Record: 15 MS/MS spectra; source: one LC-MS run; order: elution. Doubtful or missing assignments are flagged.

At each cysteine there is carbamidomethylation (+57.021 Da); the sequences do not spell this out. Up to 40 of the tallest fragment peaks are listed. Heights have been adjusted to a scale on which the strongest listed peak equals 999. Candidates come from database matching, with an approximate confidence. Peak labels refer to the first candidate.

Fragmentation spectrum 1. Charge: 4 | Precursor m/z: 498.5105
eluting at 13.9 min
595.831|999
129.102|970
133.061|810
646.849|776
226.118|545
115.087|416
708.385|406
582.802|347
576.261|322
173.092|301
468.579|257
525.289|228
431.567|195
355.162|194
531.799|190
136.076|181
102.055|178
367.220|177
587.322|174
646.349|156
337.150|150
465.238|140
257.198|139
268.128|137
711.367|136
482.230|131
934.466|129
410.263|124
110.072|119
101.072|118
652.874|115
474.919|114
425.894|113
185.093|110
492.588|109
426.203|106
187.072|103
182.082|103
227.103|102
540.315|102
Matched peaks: imm. Q (101.072) | imm. E (102.055) | b2++ (129.102) | y1+ (133.061) | internal PS (185.093) | y2-NH3+ (187.072) | internal PQ (226.118) | internal EP (227.103) | b2+ (257.198) | internal EPQ-H2O (337.150) | internal EPQ (355.162) | b9++ (531.799) | y6+ (576.261) | b10-NH3++ (587.322) | b10++ (595.831) | b12++ (708.385)
ID: KKPKEPQPEQPQPSTSAN [0.90]
Modifications: none | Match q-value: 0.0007 | Protein match: ATP-dependent RNA helicase DDX24 (DDX24, Q9GZR7)

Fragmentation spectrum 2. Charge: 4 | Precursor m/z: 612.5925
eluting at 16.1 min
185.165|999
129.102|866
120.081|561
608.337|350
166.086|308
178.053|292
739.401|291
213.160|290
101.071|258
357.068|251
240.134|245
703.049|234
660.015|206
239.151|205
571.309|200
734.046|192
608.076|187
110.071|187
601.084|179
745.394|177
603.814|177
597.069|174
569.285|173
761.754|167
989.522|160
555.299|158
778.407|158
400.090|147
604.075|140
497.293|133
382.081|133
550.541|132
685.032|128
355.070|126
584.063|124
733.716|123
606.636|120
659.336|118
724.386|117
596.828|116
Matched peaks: imm. Q (101.071) | imm. F (120.081) | y1+ (166.086) | a2+ (185.165) | b2+ (213.160) | y17+++ (660.015) | b7-NH3+ (739.401) | y19+++ (745.394) | y17++ (989.522)
ID: LVQKSAEKSQKLKEANKQQNF selected as M+1 [0.55]

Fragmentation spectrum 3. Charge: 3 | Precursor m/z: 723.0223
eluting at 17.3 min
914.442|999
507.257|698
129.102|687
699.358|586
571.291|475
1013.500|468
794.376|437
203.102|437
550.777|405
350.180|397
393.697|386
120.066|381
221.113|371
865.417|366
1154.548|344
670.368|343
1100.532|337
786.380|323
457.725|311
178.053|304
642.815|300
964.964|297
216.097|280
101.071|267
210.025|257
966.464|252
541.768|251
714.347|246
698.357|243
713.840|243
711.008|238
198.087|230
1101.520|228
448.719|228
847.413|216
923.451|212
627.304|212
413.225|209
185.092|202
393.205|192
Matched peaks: imm. Q (101.071) | y1+ (120.066) | internal QS-H2O (198.087) | y2-H2O+ (203.102) | internal QS (216.097) | y2+ (221.113) | b6++ (350.180) | b7++ (393.697) | b3+ (413.225) | b8-H2O++ (448.719) | b8++ (457.725) | b9++ (507.257) | b10-H2O++ (541.768) | b10++ (550.777) | b5+ (571.291) | y12++ (627.304) | b12-H2O++ (642.815) | b6+ (699.358) | b7+ (786.380) | y7+ (794.376) | y8-H2O+ (847.413) | y8+ (865.417) | b8+ (914.442) | b17++ (923.451) | b18-H2O++ (964.964) | y9+ (966.464) | b9+ (1013.500) | b10+ (1100.532) | y11+ (1154.548)
ID: RQQSAQSQVSTTAENKTTTT [0.99]
Modifications: none | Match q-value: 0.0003 | Protein match: RNA cytidine acetyltransferase (NAT10, Q9H0A0)

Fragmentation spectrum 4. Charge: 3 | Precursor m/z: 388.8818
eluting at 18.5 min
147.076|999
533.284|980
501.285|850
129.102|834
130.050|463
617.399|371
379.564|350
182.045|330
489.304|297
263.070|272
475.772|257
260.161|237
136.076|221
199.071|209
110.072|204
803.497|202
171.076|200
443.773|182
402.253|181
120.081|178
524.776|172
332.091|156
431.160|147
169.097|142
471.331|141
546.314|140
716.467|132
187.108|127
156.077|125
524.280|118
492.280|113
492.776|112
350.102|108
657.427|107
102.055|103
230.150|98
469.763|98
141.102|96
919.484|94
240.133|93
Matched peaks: y1-NH3+ (130.050) | y1+ (147.076) | a2+ (187.108) | internal KT (230.150) | y2+ (260.161) | internal DM[Oxidation] (263.070) | internal DM[Oxidation]S-H2O (332.091) | internal DM[Oxidation]S (350.102) | y7++ (402.253) | b4-H2O+ (431.160) | y8-CH4SO++ (443.773) | internal KTKI (471.331) | y8++ (475.772) | y4+ (489.304) | y9-CH4SO++ (501.285) | y9-H2O++ (524.280) | y9-NH3++ (524.776) | y9++ (533.284) | y5+ (617.399) | y6+ (716.467) | y7+ (803.497)
ID: VDM[Oxidation]SVKTKIQ [0.99]
Modifications: oxidation on M3 | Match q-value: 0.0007 | Protein match: ATP synthase peripheral stalk subunit OSCP, mitochondrial (ATP5PO, P48047)

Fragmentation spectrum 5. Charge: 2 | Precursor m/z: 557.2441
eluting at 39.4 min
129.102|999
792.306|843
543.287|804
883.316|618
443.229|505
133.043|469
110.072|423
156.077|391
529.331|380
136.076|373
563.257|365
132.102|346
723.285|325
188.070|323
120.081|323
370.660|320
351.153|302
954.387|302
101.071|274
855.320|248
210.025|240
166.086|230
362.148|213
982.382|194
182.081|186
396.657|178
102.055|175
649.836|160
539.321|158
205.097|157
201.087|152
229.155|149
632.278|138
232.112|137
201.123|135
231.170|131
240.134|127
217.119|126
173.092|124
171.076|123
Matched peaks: y1+ (132.102) | imm. C(cam) (133.043) | imm. Y (136.076) | y2+ (231.170) | b6++ (362.148) | b5+ (563.257) | b6+ (723.285) | a7+ (855.320) | b7+ (883.316) | a8+ (954.387) | b8+ (982.382)
ID: YRGADCCVL [0.99]
Modifications: only the fixed ones | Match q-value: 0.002 | Protein match: Ras-related protein Rab-7a (RAB7A, P51149)

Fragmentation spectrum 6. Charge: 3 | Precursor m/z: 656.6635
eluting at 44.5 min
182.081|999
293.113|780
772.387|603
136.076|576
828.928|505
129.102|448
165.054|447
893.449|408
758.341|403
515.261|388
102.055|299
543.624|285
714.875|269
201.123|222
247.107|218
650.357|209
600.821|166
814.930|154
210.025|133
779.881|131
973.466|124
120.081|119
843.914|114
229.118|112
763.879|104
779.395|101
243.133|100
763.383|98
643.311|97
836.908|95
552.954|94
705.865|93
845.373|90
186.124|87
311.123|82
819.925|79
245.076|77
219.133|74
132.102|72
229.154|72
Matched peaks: imm. E (102.055) | imm. Y (136.076) | y1+ (182.081) | internal VE-CO (201.123) | internal VE (229.118) | internal IE (243.133) | internal ED (245.076) | y2-H2O+ (293.113) | y2+ (311.123) | b5+ (515.261) | b11++ (600.821) | b6+ (643.311) | b12++ (650.357) | b13-H2O++ (705.865) | b13++ (714.875) | b7+ (758.341) | b14-H2O++ (763.383) | b14-NH3++ (763.879) | b14++ (772.387) | b15-H2O++ (819.925) | b15++ (828.928) | b8+ (845.373) | b16++ (893.449) | b9+ (973.466)
ID: SAREAQDSKKVVEDIEY selected as M+1 [0.99]
Modifications: none | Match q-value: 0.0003 | Protein match: NADH dehydrogenase [ubiquinone] 1 alpha subcomplex subunit 10, mitochondrial (NDUFA10, O95299)

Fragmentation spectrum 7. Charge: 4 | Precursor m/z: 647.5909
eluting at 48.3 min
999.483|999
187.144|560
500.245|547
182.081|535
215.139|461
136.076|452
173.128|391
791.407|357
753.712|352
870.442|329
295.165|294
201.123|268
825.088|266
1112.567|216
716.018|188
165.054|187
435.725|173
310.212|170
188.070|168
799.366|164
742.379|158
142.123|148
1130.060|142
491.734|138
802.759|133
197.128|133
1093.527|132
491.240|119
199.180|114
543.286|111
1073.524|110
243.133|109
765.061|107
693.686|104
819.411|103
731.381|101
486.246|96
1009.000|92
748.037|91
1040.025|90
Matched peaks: imm. Y (136.076) | y1+ (182.081) | a2+ (187.144) | b2-H2O+ (197.128) | b2+ (215.139) | internal LE (243.133) | b3-H2O+ (310.212) | y18+++ (716.018) | y19+++ (753.712) | y20+++ (791.407) | y21+++ (825.088) | y17++ (1009.000) | y18++ (1073.524) | y19++ (1130.060)
ID: ITILEATHRNQSSENKRQLANY selected as M+1 [0.90]
Modifications: none | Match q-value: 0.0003 | Protein match: Phosphatidylserine lipase ABHD16A (ABHD16A, O95870)

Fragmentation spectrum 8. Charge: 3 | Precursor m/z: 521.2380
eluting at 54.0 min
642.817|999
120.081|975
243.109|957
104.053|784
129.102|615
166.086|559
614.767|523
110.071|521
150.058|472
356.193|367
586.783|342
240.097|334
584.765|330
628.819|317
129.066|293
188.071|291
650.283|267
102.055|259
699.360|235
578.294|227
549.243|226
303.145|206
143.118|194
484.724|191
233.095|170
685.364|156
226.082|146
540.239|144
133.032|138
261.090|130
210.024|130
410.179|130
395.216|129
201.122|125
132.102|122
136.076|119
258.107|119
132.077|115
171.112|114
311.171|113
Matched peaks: imm. E (102.055) | imm. M (104.053) | imm. H (110.071) | y1+ (150.058) | a2+ (233.095) | b2+ (261.090) | y10++ (586.783) | b10++ (614.767) | b11++ (650.283)
ID: MEETERSLHDAIM [0.90]
Modifications: none

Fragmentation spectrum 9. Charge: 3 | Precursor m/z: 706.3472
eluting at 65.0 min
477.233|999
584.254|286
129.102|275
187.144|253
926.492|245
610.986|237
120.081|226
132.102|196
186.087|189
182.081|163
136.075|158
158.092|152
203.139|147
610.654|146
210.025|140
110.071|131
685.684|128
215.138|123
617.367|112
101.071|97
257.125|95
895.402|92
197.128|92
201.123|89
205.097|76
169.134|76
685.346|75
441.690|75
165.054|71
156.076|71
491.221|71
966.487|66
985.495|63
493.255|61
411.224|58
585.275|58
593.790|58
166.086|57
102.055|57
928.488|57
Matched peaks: imm. Q (101.071) | imm. E (102.055) | imm. H (110.071) | y1+ (132.102) | a2+ (158.092) | b2+ (186.087) | y2-H2O+ (215.138) | b3+ (257.125) | y5+ (617.367) | y8+ (926.492) | y18++ (966.487)
ID: NAAN[Deamidated]ATQDPGHLPPDVRETL [0.60]; or NAANATQ[Deamidated]DPGHLPPDVRETL [0.15]
These differ only in where the modification sits.

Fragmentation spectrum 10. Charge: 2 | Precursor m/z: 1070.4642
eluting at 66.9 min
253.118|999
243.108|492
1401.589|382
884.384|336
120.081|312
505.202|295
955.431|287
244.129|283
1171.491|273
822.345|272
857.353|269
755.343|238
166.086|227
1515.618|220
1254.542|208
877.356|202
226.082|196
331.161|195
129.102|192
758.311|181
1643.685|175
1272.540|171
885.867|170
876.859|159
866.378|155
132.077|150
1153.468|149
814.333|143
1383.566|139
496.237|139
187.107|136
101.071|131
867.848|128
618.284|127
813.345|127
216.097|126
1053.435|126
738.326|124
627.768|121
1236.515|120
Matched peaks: imm. Q (101.071) | imm. F (120.081) | y1+ (166.086) | internal VS (187.107) | internal QS (216.097) | internal NQ (243.108) | internal SGV (244.129) | y2+ (253.118) | internal SGVS (331.161) | y5+ (496.237) | b4+ (505.202) | b5+ (618.284) | b11-H2O++ (627.768) | b6-NH3+ (738.326) | b6+ (755.343) | b13++ (758.311) | b14-H2O++ (813.345) | b14++ (822.345) | b15-NH3++ (857.353) | b7-H2O+ (866.378) | b7+ (884.384) | b16-NH3++ (885.867) | b8+ (955.431) | b9-NH3+ (1053.435) | b10+ (1171.491) | b11-H2O+ (1254.542) | b11+ (1272.540) | b12-H2O+ (1383.566) | b12+ (1401.589) | b13+ (1515.618) | b14+ (1643.685)
ID: FDNQIHEADTTENQSGVSF selected as M+1 [0.99]
Modifications: none | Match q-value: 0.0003 | Protein match: Sodium/potassium-transporting ATPase subunit alpha-1 (ATP1A1, P05023)

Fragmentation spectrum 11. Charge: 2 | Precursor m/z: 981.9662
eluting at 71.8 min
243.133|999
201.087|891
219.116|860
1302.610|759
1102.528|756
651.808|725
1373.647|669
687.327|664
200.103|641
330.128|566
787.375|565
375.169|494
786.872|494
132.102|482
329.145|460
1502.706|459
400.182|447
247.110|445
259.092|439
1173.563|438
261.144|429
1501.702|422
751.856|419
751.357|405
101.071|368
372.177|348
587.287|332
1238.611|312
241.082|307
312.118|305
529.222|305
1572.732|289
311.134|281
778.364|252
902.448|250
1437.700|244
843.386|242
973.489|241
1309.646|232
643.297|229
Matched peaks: imm. Q (101.071) | y1+ (132.102) | internal AQ (200.103) | internal AE (201.087) | a2+ (219.116) | internal EE-H2O (241.082) | y2-H2O+ (243.133) | b2+ (247.110) | internal EE (259.092) | y2+ (261.144) | internal EAQ-H2O (311.134) | internal EAE-H2O (312.118) | internal EAQ (329.145) | internal EAE (330.128) | y3-H2O+ (372.177) | b3+ (375.169) | internal AEAQ (400.182) | b11++ (587.287) | y6-NH3+ (643.297) | b12++ (651.808) | b13++ (687.327) | b14++ (751.357) | b14++ 13C (751.856) | b15-NH3++ (778.364) | b15++ (786.872) | b15++ 13C (787.375) | b8+ (902.448) | b9+ (973.489) | b10+ (1102.528) | b11+ (1173.563) | b12-CH4SO+ (1238.611) | b12+ (1302.610) | b13-CH4SO+ (1309.646) | b13+ (1373.647) | b14-CH4SO+ (1437.700) | b14+ (1501.702) | b14+ 13C (1502.706) | b15+ (1572.732)
ID: M[Oxidation]VQNGLSRAEAEAQAEEL selected as M+1 [0.99]
Modifications: oxidation on M1 | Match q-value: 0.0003 | Protein match: Pyruvate carboxylase, mitochondrial (PC, P11498)

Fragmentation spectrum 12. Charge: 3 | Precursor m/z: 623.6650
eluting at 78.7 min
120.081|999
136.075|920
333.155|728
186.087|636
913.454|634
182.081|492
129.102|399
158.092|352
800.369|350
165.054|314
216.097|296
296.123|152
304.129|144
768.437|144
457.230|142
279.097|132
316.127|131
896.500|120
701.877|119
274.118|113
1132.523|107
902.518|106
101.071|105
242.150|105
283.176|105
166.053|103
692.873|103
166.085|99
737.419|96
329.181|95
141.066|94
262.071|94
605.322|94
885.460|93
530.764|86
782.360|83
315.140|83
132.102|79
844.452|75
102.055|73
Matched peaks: imm. Q (101.071) | imm. Y (136.075) | y1+ (182.081) | b2+ (216.097) | y2-NH3+ (279.097) | y2+ (296.123) | b3+ (329.181) | b13-H2O++ (692.873) | b13++ (701.877)
ID: TNLKDTSSKVIQSVANY selected as M+1 [0.90]
Modifications: none | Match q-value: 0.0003 | Protein match: Cyclin-G-associated kinase (GAK, O14976)

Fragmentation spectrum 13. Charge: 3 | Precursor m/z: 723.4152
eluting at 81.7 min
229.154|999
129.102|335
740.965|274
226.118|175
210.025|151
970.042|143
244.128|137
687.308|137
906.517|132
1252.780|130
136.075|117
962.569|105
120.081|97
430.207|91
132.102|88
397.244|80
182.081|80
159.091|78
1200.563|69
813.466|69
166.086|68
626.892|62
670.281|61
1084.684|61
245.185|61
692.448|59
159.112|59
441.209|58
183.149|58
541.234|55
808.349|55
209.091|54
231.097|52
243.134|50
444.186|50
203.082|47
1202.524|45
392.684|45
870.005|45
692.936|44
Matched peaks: y1+ (132.102) | imm. W (159.091) | b2-H2O+ (226.118) | y2+ (229.154) | b2+ (244.128) | b6++ (392.684) | y4+ (397.244) | b3+ (430.207) | b7++ (441.209) | internal WQE (444.186) | b4-NH3+ (541.234) | b5-NH3+ (670.281) | b5+ (687.308) | y14++ (740.965) | b17++ (970.042)
ID: DKWQEPPPVKQVKPLPAPL selected as M+1 [0.90]
Modifications: none | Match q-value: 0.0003 | Protein match: U4/U6 small nuclear ribonucleoprotein Prp31 (PRPF31, Q8WWY3)

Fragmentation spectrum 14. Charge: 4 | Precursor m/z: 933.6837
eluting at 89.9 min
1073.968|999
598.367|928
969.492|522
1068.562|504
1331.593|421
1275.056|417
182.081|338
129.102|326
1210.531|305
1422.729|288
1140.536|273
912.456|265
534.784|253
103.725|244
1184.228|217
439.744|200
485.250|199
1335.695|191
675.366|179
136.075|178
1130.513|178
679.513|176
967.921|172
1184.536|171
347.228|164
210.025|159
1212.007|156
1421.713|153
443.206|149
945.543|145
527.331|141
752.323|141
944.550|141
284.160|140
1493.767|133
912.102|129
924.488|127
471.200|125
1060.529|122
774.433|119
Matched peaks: imm. Y (136.075) | y1+ (182.081) | internal PGCGV (471.200) | b10++ (485.250) | b5+ (527.331) | b11++ (534.784) | b6+ (598.367) | y16++ (967.921) | b10+ (969.492) | b11+ (1068.562) | y18++ (1073.968) | y19++ (1130.513) | y20++ (1210.531) | y21++ (1275.056) | y22++ (1331.593)
ID: RVVATAPGCGVIECIPDCTSRDQLGRQTDFGMY selected as M+2 [0.90]
Modifications: only the fixed ones | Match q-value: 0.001

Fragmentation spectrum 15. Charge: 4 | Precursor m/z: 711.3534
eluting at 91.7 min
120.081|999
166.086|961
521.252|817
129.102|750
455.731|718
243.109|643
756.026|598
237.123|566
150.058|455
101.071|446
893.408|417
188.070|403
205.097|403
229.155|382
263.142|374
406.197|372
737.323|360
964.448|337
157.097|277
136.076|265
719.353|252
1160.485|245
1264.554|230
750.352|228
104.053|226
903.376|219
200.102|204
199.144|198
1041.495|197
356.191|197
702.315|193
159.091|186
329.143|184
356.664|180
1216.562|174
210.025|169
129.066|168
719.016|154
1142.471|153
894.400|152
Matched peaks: imm. Q (101.071) | imm. M (104.053) | imm. F (120.081) | y1+ (166.086) | internal GAA (200.102) | y2+ (237.123) | internal LNQ (356.191) | b7++ (356.664) | b8++ (406.197) | b9++ (455.731) | b10++ (521.252) | b21+++ (756.026) | b10+ (1041.495)
ID: M[Oxidation]GAKNHGVVMPDANKENTLNQLVGAAF [0.85]
Modifications: oxidation on M1 | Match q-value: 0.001 | Protein match: Methylmalonate-semialdehyde/malonate-semialdehyde dehydrogenase [acylating], mitochondrial (ALDH6A1, Q02252)

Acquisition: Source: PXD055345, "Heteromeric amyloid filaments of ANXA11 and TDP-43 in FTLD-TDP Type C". Sample: Homo sapiens. The sample: material: prefrontal cortex, sarkosyl-insoluble filament extract; clinical group: FTLD-TDP type C; extract: sarkosyl-insoluble, chymotrypsin digest; fraction: 1. Enzymatic digestion was performed using chymotrypsin. Mass spectrometer: Q Exactive Plus. Fragmentation method: HCD.